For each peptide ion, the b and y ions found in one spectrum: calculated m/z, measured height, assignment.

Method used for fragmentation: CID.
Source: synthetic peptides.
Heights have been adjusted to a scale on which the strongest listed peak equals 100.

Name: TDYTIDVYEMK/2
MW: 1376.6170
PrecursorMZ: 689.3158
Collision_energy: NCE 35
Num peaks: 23
217.082 7 b2
278.153 7 y2
335.167 1 y5++
380.145 13 b3
407.196 13 y3
449.223 1 y7++
481.193 19 b4
499.747 1 y8++
570.259 38 y4
581.278 33 y9++
594.277 21 b5
638.792 1 y10++
669.328 14 y5
709.304 6 b6
784.355 100 y6
808.372 13 b7
897.439 65 y7
971.436 11 b8
998.486 58 y8
1100.478 6 b9
1161.550 58 y9
1231.519 4 b10
1276.577 1 y10

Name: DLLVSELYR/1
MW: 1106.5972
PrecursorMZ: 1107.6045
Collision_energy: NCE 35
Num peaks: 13
338.182 1 y2
342.202 2 b3
441.271 2 b4
451.266 7 y3
528.303 1 b5
580.309 1 y4
657.345 2 b6
667.341 2 y5
766.409 2 y6
770.429 2 b7
879.493 3 y7
933.493 1 b8
992.578 100 y8

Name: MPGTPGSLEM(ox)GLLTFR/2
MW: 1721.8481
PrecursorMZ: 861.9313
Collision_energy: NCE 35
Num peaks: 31
286.122 2 b3
322.187 2 y2
387.170 17 b4
423.235 9 y3
484.222 2 b5
536.319 9 y4
541.244 1 b6
548.297 1 y9++
620.324 1 y11++
628.276 2 b7
649.403 2 y5
706.425 10 y6
719.374 5 y13++
741.360 2 b8
747.885 4 y14++
853.460 70 y7
870.403 1 b9
982.503 13 y8
1017.438 1 b10
1074.459 1 b11
1095.587 7 y9
1182.619 6 y10
1187.543 2 b12
1239.640 7 y11
1300.628 3 b13
1336.693 100 y12
1401.675 2 b14
1437.741 1 y13
1494.762 6 y14
1548.744 1 b15
1591.815 1 y15

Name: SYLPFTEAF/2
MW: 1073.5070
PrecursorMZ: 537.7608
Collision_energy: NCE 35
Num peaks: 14
166.086 49 y1
237.123 10 y2
251.103 21 b2
364.187 60 b3
366.166 10 y3
461.239 10 b4
467.214 25 y4
608.308 17 b5
614.282 14 y5
709.356 17 b6
711.335 82 y6
824.419 4 y7
838.398 17 b7
909.435 100 b8

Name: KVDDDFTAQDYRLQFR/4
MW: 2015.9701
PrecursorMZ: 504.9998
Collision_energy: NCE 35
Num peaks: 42
172.102 1 b3++
175.119 2 y1
225.627 1 y3++
228.171 1 b2
240.482 1 y5+++
282.169 1 y4++
287.129 1 b5++
322.187 1 y2
333.179 1 y7+++
343.198 1 b3
360.664 3 b6++
375.865 8 y8+++
411.187 16 b7++
441.751 100 y6++
446.706 6 b8++
450.246 1 y3
458.225 3 b4
482.249 30 y11+++
499.264 13 y7++
510.735 1 b9++
523.251 2 b13+++
563.294 21 y8++
563.330 21 y4
565.937 3 b14+++
568.249 5 b10++
573.251 13 b5
597.276 2 y14+++
598.812 47 y9++
649.336 37 y10++
649.780 37 b11++
719.431 1 y5
720.320 11 b6
780.384 1 y12++
784.373 1 b13++
821.368 5 b7
837.897 1 y13++
882.494 1 y6
892.405 1 b8
895.411 1 y14++
944.945 1 y15++
997.521 1 y7
1020.463 1 b9

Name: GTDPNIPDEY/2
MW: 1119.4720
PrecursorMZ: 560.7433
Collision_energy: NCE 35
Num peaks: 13
182.081 63 y1
274.103 1 b3
311.124 21 y2
371.156 4 b4
426.151 9 y3
485.199 15 b5
523.203 13 y4
598.283 5 b6
636.288 7 y5
695.336 7 b7
750.330 6 y6
810.363 100 b8
939.405 53 b9

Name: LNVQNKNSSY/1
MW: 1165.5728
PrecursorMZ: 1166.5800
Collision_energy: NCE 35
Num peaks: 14
327.203 1 b3
356.145 1 y3
455.261 10 b4
470.188 7 y4
569.304 28 b5
598.283 45 y5
697.399 43 b6
712.326 81 y6
811.442 97 b7
840.385 21 y7
898.474 78 b8
939.453 63 y8
985.506 100 b9
1053.496 11 y9

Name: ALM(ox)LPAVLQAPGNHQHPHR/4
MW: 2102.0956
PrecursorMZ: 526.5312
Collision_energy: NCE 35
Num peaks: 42
175.119 1 y1
185.128 5 b2
225.454 1 y5+++
309.155 1 y7+++
328.162 1 y8+++
332.164 9 b3
337.678 1 y5++
360.513 13 y9+++
384.192 6 y10+++
406.207 1 y6++
409.231 3 y3
445.248 9 b4
463.229 3 y7++
464.573 22 y12+++
491.739 4 y8++
497.596 7 y13+++
521.275 3 y14+++
540.266 100 y9++
542.301 2 b5
546.290 1 y4
553.626 43 y15+++
565.631 1 b16+++
575.784 47 y10++
591.320 42 y16+++
613.338 8 b6
640.332 83 y17+++
643.669 2 b18+++
674.348 1 y5
696.356 14 y12++
712.406 40 b7
715.385 1 b14++
745.890 1 y13++
779.414 1 b15++
781.408 1 y14++
811.407 1 y6
825.490 4 b8
829.935 25 y15++
896.470 1 b17++
925.450 2 y7
953.549 2 b9
1024.586 2 b10
1079.524 1 y9

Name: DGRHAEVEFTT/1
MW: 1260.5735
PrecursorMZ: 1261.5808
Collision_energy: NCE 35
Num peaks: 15
368.182 1 y3
466.216 1 b4
497.224 1 y4
537.253 1 b5
596.293 1 y5
666.295 8 b6
725.335 1 y6
765.364 2 b7
796.372 2 y7
894.406 17 b8
933.431 5 y8
1041.475 3 b9
1089.532 5 y9
1142.522 5 b10
1146.554 100 y10

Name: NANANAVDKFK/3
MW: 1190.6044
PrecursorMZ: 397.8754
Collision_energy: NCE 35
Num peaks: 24
147.113 2 y1
186.087 15 b2
211.642 3 y3++
269.155 2 y4++
294.181 2 y2
300.130 1 b3
318.689 5 y5++
354.208 10 y6++
371.167 4 b4
411.229 5 y7++
422.276 3 y3
446.748 32 y8++
485.210 2 b5
503.769 100 y9++
523.257 7 b10++
537.303 7 y4
539.288 47 y10++
556.247 4 b6
636.372 2 y5
707.409 1 y6
770.343 1 b8
821.452 1 y7
892.489 1 y8
898.438 1 b9